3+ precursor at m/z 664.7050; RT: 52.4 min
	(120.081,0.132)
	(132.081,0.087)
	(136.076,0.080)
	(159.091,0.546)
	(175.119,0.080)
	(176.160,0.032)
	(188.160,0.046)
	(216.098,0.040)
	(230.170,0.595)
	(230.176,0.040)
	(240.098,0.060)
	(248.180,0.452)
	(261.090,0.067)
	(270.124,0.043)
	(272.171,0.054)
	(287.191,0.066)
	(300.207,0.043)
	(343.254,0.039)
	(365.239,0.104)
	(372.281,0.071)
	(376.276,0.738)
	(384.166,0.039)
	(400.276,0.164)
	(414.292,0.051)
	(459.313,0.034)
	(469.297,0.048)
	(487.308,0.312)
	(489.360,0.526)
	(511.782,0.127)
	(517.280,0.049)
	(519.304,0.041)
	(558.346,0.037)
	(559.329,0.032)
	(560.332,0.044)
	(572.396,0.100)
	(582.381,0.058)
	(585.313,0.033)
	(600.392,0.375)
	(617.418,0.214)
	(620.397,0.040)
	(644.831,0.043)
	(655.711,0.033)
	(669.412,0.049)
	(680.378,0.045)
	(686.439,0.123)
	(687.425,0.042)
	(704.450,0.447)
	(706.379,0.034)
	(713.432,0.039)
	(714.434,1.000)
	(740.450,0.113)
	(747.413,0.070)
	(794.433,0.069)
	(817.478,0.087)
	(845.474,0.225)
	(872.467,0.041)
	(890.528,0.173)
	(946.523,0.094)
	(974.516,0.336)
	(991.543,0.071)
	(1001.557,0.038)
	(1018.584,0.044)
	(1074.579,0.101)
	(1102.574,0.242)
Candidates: {"[TMT6plex]-GISLNMEQWSQLK[TMT6plex]": 0.99}
Molecular formula: C83[13C]8H148N20[15N]2O25S; Intensity explained: 74%; Cleavages seen: 12 of 12; Observed mass: 1991.093 Da
Fragment matches:
| m/z | ion |
|---|---|
| 714.43 | b5 |
| 376.28 | y1 |
| 230.17 | tag ion |
| 159.09 | W immonium |
| 489.36 | y2 |
| 704.45 | y4 |
| 600.39 | b4 |
| 974.52 | b7 |
| 487.31 | b3 |
| 1102.57 | b8 |
| 845.47 | b6 |
| 617.42 | y3 |
| 890.53 | y5 |
| 400.28 | b2 |
| 686.44 | y4-H2O |
| 1074.58 | a8 |
| 572.40 | a4 |
| 946.52 | a7 |
| 817.48 | a6 |
| 372.28 | a2 |
| 261.09 | ME internal |
| 287.19 | b1 |
| 582.38 | b4-H2O |
| 469.30 | b3-H2O |
| 1018.58 | y6 |
| 687.43 | y4-NH3 |
| 216.10 | SQ internal |
| 1001.56 | y6-NH3 |
| 459.31 | a3 |

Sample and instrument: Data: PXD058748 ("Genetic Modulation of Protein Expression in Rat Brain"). Source species: Rattus norvegicus. Experimental condition: material: whole brain. The sample was digested using trypsin. Instrument: Orbitrap Fusion, HCD.